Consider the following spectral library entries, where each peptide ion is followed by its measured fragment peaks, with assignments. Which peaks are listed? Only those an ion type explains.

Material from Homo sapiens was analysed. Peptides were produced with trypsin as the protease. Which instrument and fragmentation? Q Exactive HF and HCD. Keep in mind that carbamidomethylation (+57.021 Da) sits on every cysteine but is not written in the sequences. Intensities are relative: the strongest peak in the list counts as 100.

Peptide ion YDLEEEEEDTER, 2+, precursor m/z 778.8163
102.0556	9	immonium E
136.0758	100	immonium Y
175.1192	47	y1
215.1392	13	internal-LE-CO
243.1337	31	internal-LE
251.1029	36	a2
279.0980	62	b2
392.1829	11	b3
405.2103	44	y3
649.2831	31	y5
907.3665	32	y7
1018.4019	9	y8-H2O
1036.4065	39	y8
1165.4424	51	y9
1278.5327	14	y10
Posterior probability: 99%

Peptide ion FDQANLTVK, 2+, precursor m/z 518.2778
101.0715	10	immonium Q
120.0812	100	immonium F
129.1025	11	y1-H2O
130.0865	7	y1-NH3
147.1129	15	y1
173.1286	3	internal-TV-CO
186.0874	2	internal-AN
200.1028	2	internal-QA
201.1239	2	internal-TV
215.1393	2	internal-LT
216.0980	3	internal-DQ-CO
228.1351	3	internal-NL
235.1079	14	a2
244.0929	3	internal-DQ
246.1817	5	y2
263.1028	8	b2
314.1457	2	internal-QAN
347.2288	9	y3
378.2235	4	y7-H2O++
391.1604	3	b3
460.3121	4	y4
574.3583	5	y5
645.3936	11	y6
755.4400	2	y7-H2O
756.4282	7	y7-NH3
773.4523	7	y7
888.4793	10	y8
Posterior probability: 99%

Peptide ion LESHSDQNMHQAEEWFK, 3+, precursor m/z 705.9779
101.0715	9	immonium Q
102.0555	11	immonium E
104.0535	11	immonium M
110.0717	100	immonium H
120.0811	62	immonium F
129.1024	49	y1-H2O
130.0865	36	y1-NH3
147.1129	47	y1
159.0918	49	immonium W
197.1035	17	internal-SH-CO
207.0879	4	internal-SH-H2O
215.1393	45	a2
225.0983	41	internal-SH
243.1339	28	b2
266.1248	4	internal-HQ
276.1715	4	y2-H2O
294.1812	41	y2
427.1581	7	internal-SHSD
480.2615	16	y3
537.7549	8	y8++
590.2490	11	b10++
609.3042	8	y4
689.7916	10	b12++
738.3499	8	y5
754.3131	4	b13++
754.8216	6	b13++ 13C
809.3813	22	y6
818.8383	15	b14++
825.3549	14	y13++
911.3862	16	b8
920.4131	14	y7-NH3
937.4411	11	y7
1042.4231	8	b9
1074.5021	12	y8
Posterior probability: 99%

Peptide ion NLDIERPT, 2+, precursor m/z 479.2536
112.0873	4	immonium R-NH3
199.1079	5	y2-H2O
200.1395	100	a2
201.1236	12	internal-LD-CO
211.1079	12	b2-NH3
217.1184	18	y2
228.1344	25	b2
229.1185	7	internal-LD
286.1507	4	internal-ER
343.1610	7	b3
373.2197	11	y3
399.2352	7	internal-IER
502.2620	25	y4
514.2625	12	internal-DIER
615.3468	37	y5
712.3619	4	y6-H2O
730.3738	94	y6
Posterior probability: 99%

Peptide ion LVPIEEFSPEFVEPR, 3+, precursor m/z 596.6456
120.0811	100	immonium F
175.1191	9	y1
183.1490	46	internal-PI-CO
185.1650	60	a2
199.1072	37	internal-PE-CO
211.1445	32	internal-PI
213.1607	7	b2
227.1031	29	internal-PE
255.1453	9	y2-NH3
272.1717	83	y2
340.1871	24	internal-PIE
401.2141	23	y3
437.2269	25	y7++
469.2300	36	internal-PIEE
500.2842	34	y4
616.3016	8	internal-PIEEF
647.3522	49	y5
703.3294	10	internal-PIEEFS
776.3959	20	y6
873.4451	35	y7
960.4835	7	y8
Posterior probability: 99%